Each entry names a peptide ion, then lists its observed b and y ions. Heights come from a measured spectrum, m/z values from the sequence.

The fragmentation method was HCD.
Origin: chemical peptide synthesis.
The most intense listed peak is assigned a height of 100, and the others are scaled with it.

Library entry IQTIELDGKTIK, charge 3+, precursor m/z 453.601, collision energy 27
[147.11, 17%] y1
[242.15, 45%] b2
[260.20, 5%] y2
[273.68, 22%] y5(2+)
[331.20, 5%] y6(2+)
[343.20, 8%] b3
[361.24, 10%] y3
[387.74, 8%] y7(2+)
[452.26, 22%] y8(2+)
[456.28, 2%] b4
[489.34, 1%] y4
[508.80, 23%] y9(2+)
[546.36, 26%] y5
[559.33, 100%] y10(2+)
[585.32, 5%] b5
[606.85, 5%] b11(2+)
[623.36, 33%] y11(2+)
[661.39, 43%] y6
[774.47, 48%] y7
[903.51, 90%] y8
[1016.60, 11%] y9
[1099.60, 2%] b10
[1117.65, 2%] y10

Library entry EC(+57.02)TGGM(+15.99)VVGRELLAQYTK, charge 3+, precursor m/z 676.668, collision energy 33
[147.11, 59%] y1
[248.16, 56%] y2
[290.08, 39%] b2
[411.22, 44%] y3
[539.28, 15%] y4
[589.83, 82%] y10(2+)
[610.32, 40%] y5
[639.36, 63%] y11(2+)
[688.90, 49%] y12(2+)
[723.40, 29%] y6
[762.42, 21%] y13(2+)
[790.93, 32%] y14(2+)
[819.44, 100%] y15(2+)
[869.96, 93%] y16(2+)
[965.53, 6%] y8
[1178.65, 10%] y10

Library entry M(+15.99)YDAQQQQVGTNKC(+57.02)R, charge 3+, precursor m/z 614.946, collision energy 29
[175.12, 2%] y1
[311.11, 17%] b2
[335.15, 4%] y2
[339.67, 2%] y5(2+)
[368.18, 11%] y6(2+)
[417.72, 7%] y7(2+)
[426.13, 14%] b3
[463.24, 2%] y3
[481.75, 5%] y8(2+)
[497.17, 7%] b4
[545.77, 10%] y9(2+)
[577.29, 3%] y4
[609.80, 23%] y10(2+)
[625.23, 6%] b5
[673.83, 21%] y11(2+)
[678.34, 4%] y5
[709.35, 47%] y12(2+)
[735.36, 39%] y6
[753.29, 3%] b6
[766.87, 100%] y13(2+)
[834.43, 20%] y7
[848.40, 25%] y14(2+)
[881.35, 3%] b7
[962.48, 9%] y8
[1009.40, 2%] b8
[1090.54, 4%] y9
[1218.60, 2%] y10

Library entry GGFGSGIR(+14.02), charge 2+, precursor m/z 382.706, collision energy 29
[115.05, 4%] b2
[189.13, 11%] y1
[262.12, 3%] b3
[302.22, 2%] y2
[319.14, 1%] b4
[325.68, 3%] y6(2+)
[359.24, 12%] y3
[446.27, 28%] y4
[503.29, 100%] y5
[650.36, 8%] y6

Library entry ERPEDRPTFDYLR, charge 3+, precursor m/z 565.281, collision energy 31
[175.12, 30%] y1
[286.15, 20%] b2
[392.19, 30%] b6(2+)
[451.27, 40%] y3
[512.25, 20%] b4
[534.29, 40%] y8(2+)
[566.29, 20%] y4
[591.80, 40%] y9(2+)
[622.29, 80%] b10(2+)
[627.27, 20%] b5
[703.82, 20%] b11(2+)
[704.85, 100%] y11(2+)
[713.36, 10%] y5
[760.36, 20%] b12(2+)
[911.46, 30%] y7

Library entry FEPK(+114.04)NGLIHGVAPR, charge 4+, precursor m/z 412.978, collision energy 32
[175.12, 5%] y1
[272.17, 7%] y2
[277.12, 21%] b2
[318.68, 61%] y6(2+)
[343.21, 12%] y3
[375.22, 8%] y7(2+)
[431.77, 2%] y8(2+)
[442.28, 14%] y4
[458.27, 22%] y12(3+)
[460.28, 11%] y9(2+)
[499.30, 100%] y5
[517.30, 11%] y10(2+)
[636.36, 42%] y6
[638.37, 4%] y11(2+)
[749.44, 9%] y7
[862.53, 1%] y8
[919.55, 2%] y9
[1033.59, 2%] y10

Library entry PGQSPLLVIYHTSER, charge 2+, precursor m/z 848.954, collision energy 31
[155.08, 8%] b2
[175.12, 24%] y1
[283.14, 64%] b3
[370.17, 60%] b4
[391.19, 8%] y3
[492.24, 16%] y4
[580.31, 16%] b6
[629.30, 32%] y5
[664.37, 16%] y11(2+)
[693.39, 20%] b7
[707.89, 12%] y12(2+)
[771.92, 8%] y13(2+)
[792.36, 44%] y6
[800.43, 8%] y14(2+)
[905.45, 60%] y7
[1004.52, 64%] y8
[1117.60, 32%] y9
[1230.68, 12%] y10
[1327.74, 100%] y11
[1414.77, 32%] y12
[1599.85, 8%] y14

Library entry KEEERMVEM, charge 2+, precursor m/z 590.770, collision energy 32
[150.06, 20%] y1
[258.14, 5%] b2
[279.10, 5%] y2
[336.67, 3%] b5(2+)
[387.19, 3%] b3
[402.19, 4%] b6(2+)
[451.72, 14%] b7(2+)
[516.24, 31%] b8(2+)
[665.31, 10%] y5
[672.33, 4%] b5
[794.35, 28%] y6
[803.37, 6%] b6
[902.44, 13%] b7
[923.40, 74%] y7
[1031.48, 11%] b8
[1052.44, 100%] y8

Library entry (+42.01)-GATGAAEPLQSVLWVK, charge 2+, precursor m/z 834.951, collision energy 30
[147.11, 8%] y1
[171.08, 4%] b2
[246.18, 11%] y2
[272.12, 12%] b3
[329.15, 66%] b4
[400.18, 89%] b5
[432.26, 16%] y3
[471.22, 37%] b6
[535.32, 9%] y9(2+)
[545.34, 16%] y4
[600.26, 7%] b7
[644.41, 4%] y5
[731.45, 9%] y6
[859.50, 5%] y7
[972.59, 3%] y8
[1025.49, 2%] b11
[1069.64, 100%] y9
[1198.68, 29%] y10
[1269.72, 29%] y11
[1340.76, 6%] y12
[1397.78, 6%] y13

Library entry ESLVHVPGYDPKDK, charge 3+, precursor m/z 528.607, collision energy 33
[147.11, 9%] y1
[217.08, 4%] b2
[244.15, 81%] y4(2+)
[262.14, 19%] y2
[301.66, 4%] y5(2+)
[330.17, 3%] b3
[383.19, 2%] y6(2+)
[390.23, 11%] y3
[460.23, 37%] y8(2+)
[487.29, 100%] y4
[509.76, 5%] y9(2+)
[566.29, 15%] b5
[578.29, 6%] y10(2+)
[602.31, 16%] y5
[627.83, 4%] y11(2+)
[665.36, 11%] b6
[684.37, 2%] y12(2+)
[727.89, 4%] y13(2+)
[765.38, 7%] y6
[822.40, 20%] y7
[919.45, 57%] y8
[1018.52, 5%] y9

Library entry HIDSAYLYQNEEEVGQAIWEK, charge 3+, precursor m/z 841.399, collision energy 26
[147.11, 14%] y1
[251.15, 8%] b2
[276.16, 16%] y2
[366.18, 3%] b3
[400.70, 8%] b7(2+)
[462.23, 70%] y3
[465.76, 2%] y8(2+)
[482.23, 8%] b8(2+)
[524.25, 15%] b5
[546.26, 2%] b9(2+)
[575.32, 21%] y4
[603.28, 6%] b10(2+)
[646.36, 22%] y5
[659.32, 10%] y11(2+)
[667.80, 27%] b11(2+)
[687.31, 52%] b6
[732.33, 5%] b12(2+)
[774.41, 11%] y6
[796.85, 7%] b13(2+)
[800.39, 100%] b7
[831.44, 88%] y7
[846.38, 3%] b14(2+)
[930.50, 38%] y8
[963.46, 51%] b8
[974.44, 19%] b17(2+)
[1059.55, 29%] y9
[1091.52, 28%] b9
[1188.59, 32%] y10
[1205.56, 6%] b10
[1317.63, 13%] y11
[1334.60, 8%] b11
[1431.68, 16%] y12
[1463.64, 5%] b12
[1559.73, 2%] y13
[1592.69, 9%] b13